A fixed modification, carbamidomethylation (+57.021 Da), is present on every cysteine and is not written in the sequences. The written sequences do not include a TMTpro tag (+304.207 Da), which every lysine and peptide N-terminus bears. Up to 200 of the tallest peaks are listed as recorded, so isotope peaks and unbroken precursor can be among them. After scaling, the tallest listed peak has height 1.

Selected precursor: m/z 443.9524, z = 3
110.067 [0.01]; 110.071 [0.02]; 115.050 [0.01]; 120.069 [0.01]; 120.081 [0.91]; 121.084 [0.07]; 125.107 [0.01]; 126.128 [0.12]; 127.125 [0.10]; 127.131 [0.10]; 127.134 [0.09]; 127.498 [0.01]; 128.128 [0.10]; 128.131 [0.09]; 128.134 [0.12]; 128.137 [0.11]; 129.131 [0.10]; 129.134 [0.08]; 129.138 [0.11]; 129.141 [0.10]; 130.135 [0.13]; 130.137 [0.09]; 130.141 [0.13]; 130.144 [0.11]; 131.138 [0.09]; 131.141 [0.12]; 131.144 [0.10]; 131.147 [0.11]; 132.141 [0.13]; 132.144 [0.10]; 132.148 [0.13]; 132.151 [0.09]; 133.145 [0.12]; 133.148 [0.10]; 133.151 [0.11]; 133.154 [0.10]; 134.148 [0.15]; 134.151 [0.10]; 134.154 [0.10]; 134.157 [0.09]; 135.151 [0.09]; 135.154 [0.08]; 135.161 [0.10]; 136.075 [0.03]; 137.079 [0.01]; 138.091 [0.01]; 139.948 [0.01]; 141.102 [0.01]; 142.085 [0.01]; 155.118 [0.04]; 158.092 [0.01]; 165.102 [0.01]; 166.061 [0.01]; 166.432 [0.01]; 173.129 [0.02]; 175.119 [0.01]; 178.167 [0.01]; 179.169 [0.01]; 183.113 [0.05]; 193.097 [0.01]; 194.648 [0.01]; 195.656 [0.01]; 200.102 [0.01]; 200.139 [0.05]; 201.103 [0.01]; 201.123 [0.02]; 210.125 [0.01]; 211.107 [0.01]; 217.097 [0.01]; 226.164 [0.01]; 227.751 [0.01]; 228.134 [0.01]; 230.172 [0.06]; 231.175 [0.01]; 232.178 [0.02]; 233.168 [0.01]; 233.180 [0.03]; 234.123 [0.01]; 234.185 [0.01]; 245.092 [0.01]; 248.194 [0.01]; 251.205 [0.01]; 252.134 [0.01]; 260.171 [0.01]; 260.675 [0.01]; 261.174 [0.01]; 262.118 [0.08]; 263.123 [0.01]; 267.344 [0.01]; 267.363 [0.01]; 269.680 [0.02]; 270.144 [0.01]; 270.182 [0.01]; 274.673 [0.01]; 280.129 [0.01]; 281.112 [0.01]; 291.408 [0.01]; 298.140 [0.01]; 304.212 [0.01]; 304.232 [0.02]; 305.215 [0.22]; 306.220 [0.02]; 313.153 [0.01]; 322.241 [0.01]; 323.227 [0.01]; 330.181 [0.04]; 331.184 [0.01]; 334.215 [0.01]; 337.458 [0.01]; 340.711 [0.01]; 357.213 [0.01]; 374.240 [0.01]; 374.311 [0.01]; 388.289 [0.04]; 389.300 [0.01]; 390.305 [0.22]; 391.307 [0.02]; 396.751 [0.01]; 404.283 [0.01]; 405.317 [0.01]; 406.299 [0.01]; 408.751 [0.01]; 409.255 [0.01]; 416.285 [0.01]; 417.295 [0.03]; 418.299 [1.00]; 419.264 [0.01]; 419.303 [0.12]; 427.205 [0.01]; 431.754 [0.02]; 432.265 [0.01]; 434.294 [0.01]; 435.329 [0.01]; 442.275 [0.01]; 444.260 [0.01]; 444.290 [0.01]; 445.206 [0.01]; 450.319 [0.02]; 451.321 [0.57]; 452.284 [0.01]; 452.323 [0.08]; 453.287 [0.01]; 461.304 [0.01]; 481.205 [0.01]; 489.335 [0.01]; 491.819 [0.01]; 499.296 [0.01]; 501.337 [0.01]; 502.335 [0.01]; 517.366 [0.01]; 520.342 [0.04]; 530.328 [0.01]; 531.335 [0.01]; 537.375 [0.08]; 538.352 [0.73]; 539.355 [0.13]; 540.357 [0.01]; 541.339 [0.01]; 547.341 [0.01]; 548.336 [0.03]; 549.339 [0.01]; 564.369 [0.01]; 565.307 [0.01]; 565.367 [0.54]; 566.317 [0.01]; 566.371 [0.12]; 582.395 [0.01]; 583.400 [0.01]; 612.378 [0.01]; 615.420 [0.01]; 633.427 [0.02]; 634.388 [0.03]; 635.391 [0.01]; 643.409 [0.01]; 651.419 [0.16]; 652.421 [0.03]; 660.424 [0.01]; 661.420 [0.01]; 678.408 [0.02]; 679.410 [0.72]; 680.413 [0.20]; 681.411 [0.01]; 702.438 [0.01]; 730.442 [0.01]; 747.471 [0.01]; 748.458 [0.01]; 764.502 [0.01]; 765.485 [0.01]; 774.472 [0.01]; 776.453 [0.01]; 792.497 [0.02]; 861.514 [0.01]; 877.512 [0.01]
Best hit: FLLGGSK [0.65]
Neutral mass: 1328.835 Da
Peaks accounted for: 120.081 (immonium F) | 538.352 (y2) | 451.321 (y1) | 565.367 (b2) | 305.215 (tag ion) | 134.148 (reporter ion) | 132.141 (reporter ion) | 132.148 (reporter ion) | 130.141 (reporter ion) | 539.355 (y2 13C) | 130.135 (reporter ion) | 133.145 (reporter ion) | 131.141 (reporter ion) | 126.128 (reporter ion) | 566.371 (b2 13C) | 128.134 (reporter ion) | 133.151 (reporter ion) | 131.147 (reporter ion) | 129.138 (reporter ion) | 130.144 (reporter ion) | 128.137 (reporter ion) | 131.144 (reporter ion) | 129.131 (reporter ion) | 133.148 (reporter ion) | 129.141 (reporter ion) | 134.151 (reporter ion) | 133.154 (reporter ion) | 132.144 (reporter ion) | 127.131 (reporter ion) | 127.125 (reporter ion) | 135.161 (reporter ion) | 128.128 (reporter ion) | 134.154 (reporter ion) | 131.138 (reporter ion) | 130.137 (reporter ion) | 128.131 (reporter ion) | 132.151 (reporter ion) | 134.157 (reporter ion) | 127.134 (reporter ion) | 135.151 (reporter ion) | 135.154 (reporter ion) | 537.375 (a2) | 452.323 (y1 13C) | 129.134 (reporter ion) | 121.084 (immonium F 13C) | 520.342 (y2-H2O) | 634.388 (y4-H2O) | 269.680 (y2 2+) | 792.497 (b5) | 306.220 (tag ion 13C) | 260.675 (y2-H2O 2+) | 635.391 (y4-H2O 13C) | 765.485 (y5) | 115.050 (int(GG)) | 747.471 (y5-H2O) | 764.502 (a5) | 540.357 (y2 13C2) | 748.458 (y5-NH3) | 434.294 (y1-NH3) | 228.134 (int(LGG)) | 226.164 (y1 2+) | 452.284 (b1) | 270.182 (y2 2+ 13C) | 374.240 (y5-H2O 2+) | 861.514 (b6-H2O) | 261.174 (y2-H2O 2+ 13C)

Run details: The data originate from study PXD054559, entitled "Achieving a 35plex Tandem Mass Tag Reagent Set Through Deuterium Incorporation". This one is from Homo sapiens. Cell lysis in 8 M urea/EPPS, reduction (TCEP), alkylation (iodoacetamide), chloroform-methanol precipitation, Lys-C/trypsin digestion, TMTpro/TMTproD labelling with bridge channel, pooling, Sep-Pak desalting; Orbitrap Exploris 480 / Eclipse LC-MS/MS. Recorded for this sample: material: cells. The digesting enzyme was trypsin. Spectra were acquired by HCD fragmentation.